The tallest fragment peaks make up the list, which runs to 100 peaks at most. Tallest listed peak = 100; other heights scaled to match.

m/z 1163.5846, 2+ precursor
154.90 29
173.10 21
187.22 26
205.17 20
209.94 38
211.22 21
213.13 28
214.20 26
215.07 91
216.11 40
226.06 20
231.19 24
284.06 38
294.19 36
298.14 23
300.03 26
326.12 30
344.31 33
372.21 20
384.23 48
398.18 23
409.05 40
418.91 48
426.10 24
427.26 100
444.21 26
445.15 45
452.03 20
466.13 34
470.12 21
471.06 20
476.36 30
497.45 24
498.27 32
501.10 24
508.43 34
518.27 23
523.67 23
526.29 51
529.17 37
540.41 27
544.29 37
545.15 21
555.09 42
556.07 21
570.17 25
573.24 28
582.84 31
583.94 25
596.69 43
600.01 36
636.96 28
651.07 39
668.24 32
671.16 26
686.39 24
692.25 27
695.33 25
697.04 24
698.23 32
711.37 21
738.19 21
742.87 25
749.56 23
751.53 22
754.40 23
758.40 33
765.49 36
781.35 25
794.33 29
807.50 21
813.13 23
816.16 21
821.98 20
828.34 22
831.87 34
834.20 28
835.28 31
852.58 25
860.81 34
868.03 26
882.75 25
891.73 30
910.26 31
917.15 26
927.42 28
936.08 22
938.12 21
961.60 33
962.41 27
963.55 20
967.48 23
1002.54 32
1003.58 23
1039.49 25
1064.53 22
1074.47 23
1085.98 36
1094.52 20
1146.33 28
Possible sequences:
1) TIETVNPATGEPITSFQAANEK(+8) (0.99)
Elemental formula: C94[13C]6H160N24[15N]2O37
Monoisotopic mass: 2325.1580 Da
Bonds covered: 10 of 21
Residues the ladder does not order: T1-I2, N6-T9, G10-F16
What each peak is:
y1 154.90
a2 187.22
b2 215.07
y2 284.06
b3-18 326.12
b3 344.31
y3 398.18
b4 445.15
b5-18 526.29
y5 540.41
b5 544.29
y6 668.24
b7-17 738.19
b9 927.42
b10-17 967.48

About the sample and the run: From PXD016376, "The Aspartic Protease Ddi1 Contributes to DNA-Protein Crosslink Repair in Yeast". The analysed material came from Saccharomyces cerevisiae. Sample details: material: chromatin fraction. Proteins were proteolysed with trypsin. MS2 spectra: HCD, acquired on Orbitrap Fusion. The fragment scans are low resolution (about ±0.5 m/z).